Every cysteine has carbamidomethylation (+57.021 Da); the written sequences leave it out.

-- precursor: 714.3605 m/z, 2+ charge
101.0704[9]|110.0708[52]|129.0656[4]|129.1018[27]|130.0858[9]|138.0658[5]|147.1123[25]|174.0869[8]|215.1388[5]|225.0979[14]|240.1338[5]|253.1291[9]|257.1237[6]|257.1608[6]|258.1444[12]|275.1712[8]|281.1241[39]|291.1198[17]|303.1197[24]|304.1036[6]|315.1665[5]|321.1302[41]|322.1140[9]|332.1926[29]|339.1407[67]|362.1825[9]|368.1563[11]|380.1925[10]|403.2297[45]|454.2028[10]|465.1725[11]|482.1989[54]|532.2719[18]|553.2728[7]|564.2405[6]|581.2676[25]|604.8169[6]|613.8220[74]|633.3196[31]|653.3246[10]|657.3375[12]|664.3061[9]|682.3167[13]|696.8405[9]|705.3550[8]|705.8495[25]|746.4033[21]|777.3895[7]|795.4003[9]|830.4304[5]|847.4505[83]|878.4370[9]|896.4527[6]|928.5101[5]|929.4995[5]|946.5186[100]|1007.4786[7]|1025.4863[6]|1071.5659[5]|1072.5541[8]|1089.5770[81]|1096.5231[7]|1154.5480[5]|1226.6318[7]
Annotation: y(1) = 147.1123; y(2) = 275.1712; y(3) = 332.1926; y(4) = 403.2297; y(5) = 532.2719; y(6) = 633.3196; y(7) = 746.4033; y(8) = 847.4505; y(9) = 946.5186; y(10) = 1089.5770; y(11) = 1226.6318; y(11)^2 = 613.8220; y(12)^2 = 657.3375; b(3) = 339.1407; b(4) = 482.1989; b(5) = 581.2676; b(6) = 682.3167; b(7) = 795.4003; b(8) = 896.4527; b(9) = 1025.4863; b(10) = 1096.5231; y(1)-H2O = 129.1018; y(1)-NH3 = 130.0858; y(2)-H2O = 257.1608; y(2)-NH3 = 258.1444; y(3)-NH3 = 315.1665; y(8)-NH3 = 830.4304; y(9)-H2O = 928.5101; y(9)-NH3 = 929.4995; y(10)-H2O = 1071.5659; y(10)-NH3 = 1072.5541; y(11)-H2O^2 = 604.8169; b(3)-H2O = 321.1302; b(3)-NH3 = 322.1140; b(4)-NH3 = 465.1725; b(5)-NH3 = 564.2405; b(6)-H2O = 664.3061; b(7)-H2O = 777.3895; b(8)-H2O = 878.4370; b(9)-H2O = 1007.4786; a(2) = 174.0869; a(4) = 454.2028; a(5) = 553.2728; parent-H2O^2 = 705.3550; parent-NH3^2 = 705.8495; internal AG = 129.0656; internal TL = 215.1388; internal SH = 225.0979; internal HE[Methyl]-CO = 253.1291; internal AGQ = 257.1237; internal HE[Methyl] = 281.1241; internal HE[Methyl]V-H2O = 362.1825; internal SHE[Methyl] = 368.1563; internal HE[Methyl]V = 380.1925; Q immonium = 101.0704; H immonium = 110.0708
Rank 1: NSHE[Methyl]VTLTEAGQK
Reliability: probable
Other possibilities: -
Calculated mass: 1426.7052 Da | Precursor mass error: +0.9 ppm | Share of listed intensity explained: 93% | Backbone bonds with an ion: 12 of 12 | Neutral mass: 1426.706 Da | Residues whose order the peaks leave open: none

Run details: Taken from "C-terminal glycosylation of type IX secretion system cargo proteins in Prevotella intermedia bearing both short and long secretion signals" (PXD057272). Source species: Prevotella intermedia ATCC 25611 = DSM 20706. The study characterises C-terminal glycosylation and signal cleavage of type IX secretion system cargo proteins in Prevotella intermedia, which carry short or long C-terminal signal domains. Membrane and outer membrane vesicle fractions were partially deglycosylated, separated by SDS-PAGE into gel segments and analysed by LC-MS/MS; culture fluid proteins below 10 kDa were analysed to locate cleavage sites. Sample conditions: strain: ATCC 25611; medium: brain-heart infusion and tryptic soy broth with hemin, vitamin K and cysteine; time: 24 h growth. The proteins were cleaved with trypsin. Source instrument: Orbitrap Fusion Lumos.